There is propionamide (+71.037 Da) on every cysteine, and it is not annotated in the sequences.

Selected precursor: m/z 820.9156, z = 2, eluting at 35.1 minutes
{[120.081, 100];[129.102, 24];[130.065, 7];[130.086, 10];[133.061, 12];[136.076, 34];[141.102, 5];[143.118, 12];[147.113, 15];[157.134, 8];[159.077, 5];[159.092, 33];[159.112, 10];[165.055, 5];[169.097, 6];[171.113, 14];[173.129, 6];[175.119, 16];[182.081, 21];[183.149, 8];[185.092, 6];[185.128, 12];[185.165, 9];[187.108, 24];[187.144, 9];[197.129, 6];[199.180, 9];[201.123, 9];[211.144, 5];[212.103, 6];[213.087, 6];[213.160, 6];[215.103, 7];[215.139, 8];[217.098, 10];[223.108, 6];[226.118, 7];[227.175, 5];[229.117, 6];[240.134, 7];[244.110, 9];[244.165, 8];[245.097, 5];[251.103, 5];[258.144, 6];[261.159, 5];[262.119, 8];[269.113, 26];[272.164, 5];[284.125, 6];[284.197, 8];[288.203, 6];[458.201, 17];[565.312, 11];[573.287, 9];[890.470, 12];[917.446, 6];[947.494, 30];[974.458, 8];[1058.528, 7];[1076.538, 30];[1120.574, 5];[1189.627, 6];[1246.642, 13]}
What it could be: {"VASSDLVNMGISVVSY": "probable"}
Chemical formula: C71H117N17O25S
Mass error: +2.4 ppm
Bond coverage: 7 of 15
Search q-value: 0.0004
Protein: Flotillin-1 (FLOT1, O75955)
Location: 134-149
Species: Homo sapiens
Measured neutral mass: 1639.817 Da
Fragment annotation: imm Y = 136.076, a2 = 143.118, b2 = 171.113, y1 = 182.081, b3-H2O = 240.134, y2-H2O = 251.103, b3 = 258.144, y2 = 269.113, b6 = 573.287, b9 = 917.446, b10 = 974.458

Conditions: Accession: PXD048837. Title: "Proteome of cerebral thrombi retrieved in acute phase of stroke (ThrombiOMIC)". The sample was sourced from Homo sapiens. Protease used: trypsin. Fragment spectra were generated by HCD and measured on Q Exactive.